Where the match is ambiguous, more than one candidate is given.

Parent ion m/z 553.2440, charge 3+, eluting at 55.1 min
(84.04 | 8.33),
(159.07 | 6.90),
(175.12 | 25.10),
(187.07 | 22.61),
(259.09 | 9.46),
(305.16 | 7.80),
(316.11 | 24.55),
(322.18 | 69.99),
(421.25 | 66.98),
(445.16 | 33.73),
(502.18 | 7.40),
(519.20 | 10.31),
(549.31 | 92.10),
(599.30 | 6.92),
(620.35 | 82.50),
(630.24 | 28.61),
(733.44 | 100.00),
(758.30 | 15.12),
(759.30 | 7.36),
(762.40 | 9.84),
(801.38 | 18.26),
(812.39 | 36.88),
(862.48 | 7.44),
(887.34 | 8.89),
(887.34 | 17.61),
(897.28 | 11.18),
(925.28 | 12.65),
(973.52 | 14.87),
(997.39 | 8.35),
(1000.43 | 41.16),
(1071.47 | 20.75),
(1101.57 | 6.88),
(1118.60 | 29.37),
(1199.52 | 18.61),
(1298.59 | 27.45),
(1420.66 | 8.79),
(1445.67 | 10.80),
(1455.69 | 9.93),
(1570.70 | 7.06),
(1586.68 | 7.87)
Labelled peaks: y1 +R (175.12), y2 +F (322.18), y3 +V (421.25), y4 +Q (549.31), y5 +A (620.35), y6 +I (733.44), y13 (1586.68), b2 +AD (187.07), b3 +E (316.11), b4 +E (445.16), b5 +G (502.18), b6 +Q (630.24), b7 +Q (758.30), b8 +E(k) (925.28), y2-NH3 (305.16), a2 (159.07), int. EE (259.09), b7 isotope (759.30)
Putative peptide: ADEEGQQEIAQVFR with a potassium ion in place of a proton (+37.956 Da); the site is not settled
Match probability: 90%
From protein: Rubrerythrin (CPM_0888, A0A1N5UCG9)
Residues: 33-46
Neutral mass: 1656.710 Da

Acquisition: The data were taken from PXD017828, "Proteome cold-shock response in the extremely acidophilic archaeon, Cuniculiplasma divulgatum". The sample was prepared from Cuniculiplasma divulgatum. The sample: strain: S5 (JCM 30642T); material: cells; medium: modified DSMZ medium 88. The sample was digested using trypsin.